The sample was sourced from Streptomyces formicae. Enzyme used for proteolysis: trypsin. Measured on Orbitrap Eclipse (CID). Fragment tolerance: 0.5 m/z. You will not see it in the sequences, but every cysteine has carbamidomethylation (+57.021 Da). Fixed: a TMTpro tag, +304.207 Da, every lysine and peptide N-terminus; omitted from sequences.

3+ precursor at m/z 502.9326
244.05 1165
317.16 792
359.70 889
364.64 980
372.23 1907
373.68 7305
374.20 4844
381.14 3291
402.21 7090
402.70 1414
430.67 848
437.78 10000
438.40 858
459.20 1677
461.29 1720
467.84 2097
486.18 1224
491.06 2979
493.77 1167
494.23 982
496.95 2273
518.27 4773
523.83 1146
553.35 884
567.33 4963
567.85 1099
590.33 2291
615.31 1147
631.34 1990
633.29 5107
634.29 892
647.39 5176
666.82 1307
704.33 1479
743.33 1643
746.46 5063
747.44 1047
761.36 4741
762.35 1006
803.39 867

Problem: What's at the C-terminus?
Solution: Arginine, written R.

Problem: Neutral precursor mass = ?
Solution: Neutral mass: 1505.776 Da; formula: (m/z − 1.00728) × 3.

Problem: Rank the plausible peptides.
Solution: EGVGVGADGSGAAR
Conf.: near certain

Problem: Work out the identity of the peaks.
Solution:
374.20 y4
461.29 y5
518.27 y6
633.29 y7
704.33 y8
761.36 y9
381.14 y9++
430.67 y10++
459.20 y11++
590.33 b3
647.39 b4
746.46 b5
803.39 b6
437.78 b7++
523.83 b9++
567.33 b10++
631.34 b12++
666.82 b13++
615.31 y7-H2O
743.33 y9-H2O
496.95 p-H2O+++
634.29 y7 isotope
747.44 b5 isotope
762.35 y9 isotope

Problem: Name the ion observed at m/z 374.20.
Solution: The ion y4 accounts for m/z 374.20: the last 4 residues (GAAR), charge 1+.

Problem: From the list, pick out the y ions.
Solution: y4, y5, y6, y7, y8, y9, y10 and y11.

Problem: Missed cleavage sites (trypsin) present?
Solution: No site was missed.